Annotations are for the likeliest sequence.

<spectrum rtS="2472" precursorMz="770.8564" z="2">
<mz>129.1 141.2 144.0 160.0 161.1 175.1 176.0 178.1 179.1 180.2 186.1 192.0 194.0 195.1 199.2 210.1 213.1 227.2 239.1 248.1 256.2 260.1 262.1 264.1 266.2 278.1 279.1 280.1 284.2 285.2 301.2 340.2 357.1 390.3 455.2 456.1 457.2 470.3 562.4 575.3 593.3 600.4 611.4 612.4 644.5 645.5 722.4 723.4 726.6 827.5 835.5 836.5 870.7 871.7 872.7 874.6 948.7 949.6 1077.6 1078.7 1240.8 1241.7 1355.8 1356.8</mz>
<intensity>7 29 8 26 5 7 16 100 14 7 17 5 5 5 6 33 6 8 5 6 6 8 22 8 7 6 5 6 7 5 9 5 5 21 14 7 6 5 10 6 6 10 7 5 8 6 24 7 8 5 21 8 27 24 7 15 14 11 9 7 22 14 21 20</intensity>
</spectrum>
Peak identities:
m/z 175.1: y1 +R
m/z 390.3: y3 +NT
m/z 562.4: y5 +GD
m/z 722.4: y6 +C[Carbamidomethyl]
m/z 835.5: y7 +L
m/z 948.7: y8 +L
m/z 1077.6: y9 +E
m/z 1240.8: y10 +Y
m/z 1355.8: y11 +D
m/z 186.1: b1 +[Carbamidomethyl]-K
m/z 301.2: b2 +D
m/z 593.3: b4 +YE
m/z 284.2: b2-NH3
m/z 575.3: b4-H2O
m/z 723.4: y6 13C
m/z 836.5: y7 13C
m/z 949.6: y8 13C
m/z 1078.7: y9 13C
m/z 1241.7: y10 13C
m/z 1356.8: y11 13C
Candidate peptides: {"[Carbamidomethyl]-KDYELLC[Carbamidomethyl]GDNTR": 0.75, "K[Carbamidomethyl]DYELLC[Carbamidomethyl]GDNTR": 0.10}
The site of the modification is ambiguous.
Precursor neutral mass: 1539.698 Da

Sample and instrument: The peptides result from digestion with trypsin. The spectra were recorded with HCD fragmentation. Low-resolution MS/MS; allow 0.5 m/z on fragment masses.